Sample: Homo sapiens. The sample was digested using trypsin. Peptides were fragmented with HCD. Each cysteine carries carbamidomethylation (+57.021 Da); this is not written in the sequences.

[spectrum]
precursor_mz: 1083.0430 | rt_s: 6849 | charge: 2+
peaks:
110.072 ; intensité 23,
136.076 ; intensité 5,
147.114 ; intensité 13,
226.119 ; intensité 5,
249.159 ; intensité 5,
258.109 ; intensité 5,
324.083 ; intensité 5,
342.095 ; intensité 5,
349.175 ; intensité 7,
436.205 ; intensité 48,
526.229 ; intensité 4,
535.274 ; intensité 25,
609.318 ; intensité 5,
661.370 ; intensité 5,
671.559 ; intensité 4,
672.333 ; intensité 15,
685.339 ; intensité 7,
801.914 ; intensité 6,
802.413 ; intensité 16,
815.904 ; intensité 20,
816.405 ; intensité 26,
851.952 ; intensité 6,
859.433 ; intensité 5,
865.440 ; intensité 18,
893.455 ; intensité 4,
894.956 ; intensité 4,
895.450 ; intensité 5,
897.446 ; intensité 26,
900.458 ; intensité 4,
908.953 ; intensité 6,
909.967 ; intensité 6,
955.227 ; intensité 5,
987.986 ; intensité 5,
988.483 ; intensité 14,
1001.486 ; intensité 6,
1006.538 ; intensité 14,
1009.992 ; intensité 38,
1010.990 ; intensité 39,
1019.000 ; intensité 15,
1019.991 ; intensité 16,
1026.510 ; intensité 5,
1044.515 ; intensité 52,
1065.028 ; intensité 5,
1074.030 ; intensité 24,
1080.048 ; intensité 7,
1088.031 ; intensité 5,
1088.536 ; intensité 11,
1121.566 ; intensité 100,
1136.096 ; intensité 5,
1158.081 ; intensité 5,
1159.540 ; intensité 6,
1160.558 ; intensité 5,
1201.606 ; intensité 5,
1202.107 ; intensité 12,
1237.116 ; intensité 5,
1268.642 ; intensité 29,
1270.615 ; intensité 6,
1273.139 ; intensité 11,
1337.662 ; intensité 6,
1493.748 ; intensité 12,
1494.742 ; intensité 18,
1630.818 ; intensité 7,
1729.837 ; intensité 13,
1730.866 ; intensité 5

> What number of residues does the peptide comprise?
Length: 18 residues.

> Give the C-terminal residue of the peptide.
K = lysine.

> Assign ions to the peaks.
* 110.072 = immonium H
* 136.076 = immonium Y
* 147.114 = y1
* 226.119 = int. PQ
* 249.159 = a2
* 349.175 = y3
* 436.205 = y4
* 535.274 = y5
* 661.370 = b5
* 672.333 = y6
* 815.904 = b13^2
* 816.405 = b13^2 iso1
* 865.440 = b14^2
* 893.455 = b7
* 897.446 = y8
* 900.458 = b15-NH3^2
* 908.953 = b15^2
* 1001.486 = b17-NH3^2
* 1006.538 = b8
* 1009.992 = b17^2
* 1026.510 = y9-H2O
* 1044.515 = y9
* 1074.030 = precursor-H2O^2
* 1121.566 = b9
* 1159.540 = y10
* 1268.642 = b10
* 1493.748 = b12
* 1494.742 = b12 iso1
* 1630.818 = b13

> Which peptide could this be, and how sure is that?
YIVERTMLDFPQHVSSDK
P(correct): 0.99

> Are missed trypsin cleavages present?
1: after R5.